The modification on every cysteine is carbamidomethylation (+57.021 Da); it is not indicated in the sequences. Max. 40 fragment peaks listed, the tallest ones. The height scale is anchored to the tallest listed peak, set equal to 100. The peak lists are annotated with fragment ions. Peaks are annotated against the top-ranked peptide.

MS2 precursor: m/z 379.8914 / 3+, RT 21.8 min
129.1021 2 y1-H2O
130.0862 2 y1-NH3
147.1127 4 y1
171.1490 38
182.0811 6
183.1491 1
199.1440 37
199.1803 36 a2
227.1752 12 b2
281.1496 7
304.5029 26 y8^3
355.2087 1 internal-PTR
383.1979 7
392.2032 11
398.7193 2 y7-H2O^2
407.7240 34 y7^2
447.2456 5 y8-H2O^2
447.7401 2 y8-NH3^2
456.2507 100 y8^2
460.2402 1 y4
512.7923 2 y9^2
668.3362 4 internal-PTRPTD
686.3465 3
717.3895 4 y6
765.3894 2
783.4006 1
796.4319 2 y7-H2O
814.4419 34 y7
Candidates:
* ILPPTRPTDK | confident, 99%
Formula: C51H88N14O15
Error: -2.6 ppm
Matched intensity: 70%
Neutral mass: 1136.652 Da
Order not shown by the fragments: T5-R6, P7-D9

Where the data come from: The origin of the sample is Homo sapiens. Sample conditions: clinical group: histologically normal; time: adult; material: liver; extract: basic reversed-phase peptide fractionation; method: basic reversed-phase fractionation, LTQ Orbitrap Velos; fraction: 23. How were the ions fragmented? By HCD.